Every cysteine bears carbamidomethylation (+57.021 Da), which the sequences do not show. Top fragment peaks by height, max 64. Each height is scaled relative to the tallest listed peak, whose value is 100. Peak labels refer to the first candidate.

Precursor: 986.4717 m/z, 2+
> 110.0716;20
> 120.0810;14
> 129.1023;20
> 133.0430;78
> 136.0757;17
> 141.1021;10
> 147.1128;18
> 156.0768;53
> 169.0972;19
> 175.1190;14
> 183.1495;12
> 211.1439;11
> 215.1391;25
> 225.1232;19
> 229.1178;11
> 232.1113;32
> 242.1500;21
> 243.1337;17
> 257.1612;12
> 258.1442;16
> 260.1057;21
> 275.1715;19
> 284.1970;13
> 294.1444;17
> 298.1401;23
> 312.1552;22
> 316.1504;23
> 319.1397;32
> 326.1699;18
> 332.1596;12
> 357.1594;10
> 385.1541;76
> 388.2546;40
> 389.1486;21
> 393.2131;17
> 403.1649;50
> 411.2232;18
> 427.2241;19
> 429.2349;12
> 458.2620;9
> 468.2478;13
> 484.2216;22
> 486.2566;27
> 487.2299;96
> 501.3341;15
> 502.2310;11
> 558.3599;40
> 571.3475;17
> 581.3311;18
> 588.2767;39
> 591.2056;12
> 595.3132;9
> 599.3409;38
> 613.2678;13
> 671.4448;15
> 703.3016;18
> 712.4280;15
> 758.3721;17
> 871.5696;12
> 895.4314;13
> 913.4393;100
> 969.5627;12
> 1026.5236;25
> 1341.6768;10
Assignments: 156.0768 (y1) | 319.1397 (y2) | 487.2299 (y4) | 588.2767 (y5) | 703.3016 (y6) | 913.4393 (y8) | 1026.5236 (y9) | 1341.6768 (y12) | 243.1337 (b2) | 403.1649 (b3) | 502.2310 (b4) | 895.4314 (y8-H2O) | 225.1232 (b2-H2O) | 385.1541 (b3-H2O) | 484.2216 (b4-H2O) | 613.2678 (b5-H2O) | 215.1391 (a2) | 141.1021 (internal PA-CO) | 169.0972 (internal PA) | 183.1495 (internal LP-CO) | 211.1439 (internal LP) | 229.1178 (internal VE) | 232.1113 (internal CV-CO) | 260.1057 (internal CV) | 298.1401 (internal VES-H2O) | 316.1504 (internal VES) | 326.1699 (internal PLD) | 332.1596 (internal PAY) | 389.1486 (internal CVE) | 429.2349 (internal SDIL) | 110.0716 (Imm-H) | 133.0430 (Imm-C(cam)) | 136.0757 (Imm-Y)
Match: ELCVESDILPLDTPAYH
Confidence: 99%
Alternatives: none
Molecular formula: C87H134N20O30S | Precursor mass error: -0.4 ppm | Specificity: one end was not made by the enzyme | Residues the ladder does not order: E1-L2, S6-I8, P10-L11, P14-A15

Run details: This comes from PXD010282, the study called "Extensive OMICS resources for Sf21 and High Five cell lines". Species in the dataset: Spodoptera frugiperda and Trichoplusia ni. Sample conditions: strain: Sf21; material: cells; extract: tryptic peptides, high pH reversed-phase prefractionated; method: MaxQuant Andromeda peak list, HCD FTMS. Peptides were produced with trypsin as the protease. Fragment m/z values are singly charged equivalents where a charge could be assigned, and as recorded otherwise.